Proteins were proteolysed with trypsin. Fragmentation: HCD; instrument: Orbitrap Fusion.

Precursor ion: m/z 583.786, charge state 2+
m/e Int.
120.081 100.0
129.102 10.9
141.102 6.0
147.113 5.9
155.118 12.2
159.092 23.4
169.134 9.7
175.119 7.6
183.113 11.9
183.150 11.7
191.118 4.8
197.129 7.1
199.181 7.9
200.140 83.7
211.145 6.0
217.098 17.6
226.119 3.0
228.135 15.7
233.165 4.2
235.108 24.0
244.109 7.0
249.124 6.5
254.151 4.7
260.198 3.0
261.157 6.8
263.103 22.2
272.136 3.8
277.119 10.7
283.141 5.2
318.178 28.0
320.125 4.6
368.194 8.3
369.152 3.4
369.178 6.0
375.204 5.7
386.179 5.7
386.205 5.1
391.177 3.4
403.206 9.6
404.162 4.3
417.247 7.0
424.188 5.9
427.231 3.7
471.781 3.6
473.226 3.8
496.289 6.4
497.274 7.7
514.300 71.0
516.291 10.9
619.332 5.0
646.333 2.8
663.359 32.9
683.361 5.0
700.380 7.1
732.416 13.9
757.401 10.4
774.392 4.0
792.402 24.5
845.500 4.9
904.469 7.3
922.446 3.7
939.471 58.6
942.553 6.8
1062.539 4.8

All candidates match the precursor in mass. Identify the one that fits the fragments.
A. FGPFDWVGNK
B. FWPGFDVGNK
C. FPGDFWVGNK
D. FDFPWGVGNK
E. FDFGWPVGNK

Answer: E
The counts of b and y ions that match are 4 for A, 4 for B, 5 for C, 7 for D and 9 for E.

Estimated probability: 99%
Assignments:
120.081 imm. F
129.102 y1-18
147.113 y1
159.092 imm. W
235.108 a2
254.151 int(PVG)
261.157 y2
263.103 b2
318.178 y3
320.125 int(DFG)
368.194 int(PVGN)
391.177 int(FGW)
417.247 y4
497.274 y5-17
514.300 y5
700.380 y6
757.401 y7
904.469 y8
Likely also present: NIFEFINNR (2+, m/z 583.80): y1 175.119, b2 228.135, b3 375.204, y3 403.206, y4 516.291, y5 663.359, y6 792.402, y7 939.471